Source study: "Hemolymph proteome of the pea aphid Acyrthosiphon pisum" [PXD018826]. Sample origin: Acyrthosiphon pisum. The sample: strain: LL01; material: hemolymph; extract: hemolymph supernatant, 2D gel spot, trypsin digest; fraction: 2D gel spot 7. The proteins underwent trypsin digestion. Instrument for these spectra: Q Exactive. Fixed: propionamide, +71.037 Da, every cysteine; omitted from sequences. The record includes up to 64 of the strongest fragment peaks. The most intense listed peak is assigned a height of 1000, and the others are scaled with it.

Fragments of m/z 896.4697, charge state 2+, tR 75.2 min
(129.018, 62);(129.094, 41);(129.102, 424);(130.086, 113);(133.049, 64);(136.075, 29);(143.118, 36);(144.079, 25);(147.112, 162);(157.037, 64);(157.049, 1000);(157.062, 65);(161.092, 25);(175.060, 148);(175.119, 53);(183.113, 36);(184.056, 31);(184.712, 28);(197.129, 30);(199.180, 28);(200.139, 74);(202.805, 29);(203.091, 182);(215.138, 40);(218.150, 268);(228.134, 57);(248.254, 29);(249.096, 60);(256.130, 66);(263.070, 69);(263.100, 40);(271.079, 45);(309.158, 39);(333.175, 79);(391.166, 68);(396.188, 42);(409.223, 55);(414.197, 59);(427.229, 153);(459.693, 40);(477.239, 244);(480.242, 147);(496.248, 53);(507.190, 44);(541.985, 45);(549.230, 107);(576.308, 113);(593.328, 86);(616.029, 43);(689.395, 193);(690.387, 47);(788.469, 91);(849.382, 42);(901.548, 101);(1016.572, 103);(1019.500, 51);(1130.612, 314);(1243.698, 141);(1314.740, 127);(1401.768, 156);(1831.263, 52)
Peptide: M[+15.9949]DKSAINDIVLVGGSTR (0.99)
PTMs: oxidation on M1
Monoisotopic mass: 1790.9196 Da
Precursor error: +2.9 ppm
Cleavages seen: 12 of 16
Species: Acyrthosiphon pisum
Precursor neutral mass: 1790.925 Da
Assignments: y1+ 175.119 | b2+ 263.070 | b3+ 391.166 | b4-CH4SO+ 414.197 | y5+ 477.239 | b5+ 549.230 | y6+ 576.308 | y7+ 689.395 | y8+ 788.469 | y9+ 901.548 | y10+ 1016.572 | y11+ 1130.612 | y12+ 1243.698 | y13+ 1314.740 | y14+ 1401.768